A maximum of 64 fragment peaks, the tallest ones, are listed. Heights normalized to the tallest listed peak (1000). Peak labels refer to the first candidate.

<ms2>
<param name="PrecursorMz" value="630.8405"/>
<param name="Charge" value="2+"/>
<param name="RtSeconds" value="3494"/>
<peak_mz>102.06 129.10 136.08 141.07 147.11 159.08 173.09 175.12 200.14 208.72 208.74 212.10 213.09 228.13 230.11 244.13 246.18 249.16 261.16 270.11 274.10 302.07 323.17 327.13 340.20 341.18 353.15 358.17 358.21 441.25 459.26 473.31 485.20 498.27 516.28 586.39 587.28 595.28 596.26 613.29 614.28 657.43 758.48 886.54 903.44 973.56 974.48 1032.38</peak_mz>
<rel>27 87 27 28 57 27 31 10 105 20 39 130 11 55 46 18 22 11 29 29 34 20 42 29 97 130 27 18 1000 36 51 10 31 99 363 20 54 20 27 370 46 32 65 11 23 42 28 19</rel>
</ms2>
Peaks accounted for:
y1 147.11
y2 246.18
y4 473.31
y5 586.39
y6 657.43
y7 758.48
y8 886.54
b2 159.08
y1-H2O 129.10
b2-H2O 141.07
b3-H2O 270.11
b5-H2O 485.20
E immonium 102.06
Peptide call: GTESQTALNIVK (highly likely, 90%)
Theoretical neutral mass: 1259.6721 Da | Mass error: -4.5 ppm | Intensity explained: 13% | Bond coverage: 8 of 11 | From protein: SSD domain-containing protein (BSQ49_09565, A0A3Q8CZ29) | Residues: 50-61 | Protein's organism: Liquorilactobacillus hordei | Stretches of unproven order: G1-T2, E3-S4, N9-I10

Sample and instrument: Label-free proteomics of water kefir lactic acid bacteria (Lactobacillus nagelii and Lactobacillus hordei) grown alone or in co-culture with Saccharomyces cerevisiae, to predict metabolic exchange between bacteria and yeast. Cultures were grown in water kefir medium for 10 h in triplicate; this dataset holds a single-culture L. hordei run. The protease used was trypsin. Measured on Q Exactive HF (HCD).